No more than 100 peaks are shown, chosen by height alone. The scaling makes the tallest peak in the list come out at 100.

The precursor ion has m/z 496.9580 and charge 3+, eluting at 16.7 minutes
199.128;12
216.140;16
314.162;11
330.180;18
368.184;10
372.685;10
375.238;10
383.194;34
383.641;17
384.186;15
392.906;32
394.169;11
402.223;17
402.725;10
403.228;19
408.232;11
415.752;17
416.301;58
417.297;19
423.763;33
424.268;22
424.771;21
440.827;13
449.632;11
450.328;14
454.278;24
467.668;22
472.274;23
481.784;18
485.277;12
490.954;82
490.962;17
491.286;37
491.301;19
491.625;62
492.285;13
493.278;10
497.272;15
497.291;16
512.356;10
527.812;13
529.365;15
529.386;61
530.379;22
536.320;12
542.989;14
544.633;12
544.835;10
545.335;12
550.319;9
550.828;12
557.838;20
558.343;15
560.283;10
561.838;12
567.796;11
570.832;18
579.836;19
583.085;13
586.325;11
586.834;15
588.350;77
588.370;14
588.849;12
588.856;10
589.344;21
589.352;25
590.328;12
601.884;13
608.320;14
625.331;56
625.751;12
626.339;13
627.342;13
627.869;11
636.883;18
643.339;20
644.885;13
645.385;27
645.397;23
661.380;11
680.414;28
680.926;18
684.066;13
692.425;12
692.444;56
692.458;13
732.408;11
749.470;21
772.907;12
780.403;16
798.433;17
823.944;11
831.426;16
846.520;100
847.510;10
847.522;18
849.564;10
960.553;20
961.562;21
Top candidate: EALSKNPGYIKLR - confident, 99%
Mods: none
Mass error: +4.1 ppm
Bond coverage: 10 of 12
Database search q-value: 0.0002
Protein: Prohibitin-2 (Phb2, O35129)
Protein positions: 240-252
Protein's organism: Mus musculus
Fragment matches: int SKN = 330.18 | y6²⁺ = 375.24 | b4-H2O = 383.19 | y3 = 416.30 | y7²⁺ = 423.76 | y7²⁺ M+1 = 424.27 | y7²⁺ M+2 = 424.77 | y8-NH3²⁺ = 472.27 | precursor-H2O³⁺ = 490.95 | precursor-H2O³⁺ M+1 = 491.29 | y4-NH3 = 512.36 | y4 = 529.39 | y9-NH3²⁺ = 536.32 | y9²⁺ = 544.84 | y9²⁺ M+1 = 545.34 | y10-NH3²⁺ = 579.84 | y10²⁺ = 588.35 | y10²⁺ M+1 = 588.85 | y10²⁺ M+1 = 588.86 | b6-H2O = 625.33 | b6-H2O M+1 = 626.34 | b6 = 643.34 | y11²⁺ = 644.89 | y12²⁺ = 680.41 | y5 = 692.44 | y6 = 749.47 | b8-NH3 = 780.40 | y7 = 846.52 | y7 M+1 = 847.52 | y8 = 960.55 | y8 M+1 = 961.56

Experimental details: The origin of the sample is Mus musculus. Sample details: material: liver; extract: endogenous peptide extract. Enzyme field: none; sample not digested. Acquisition was done on timsTOF HT.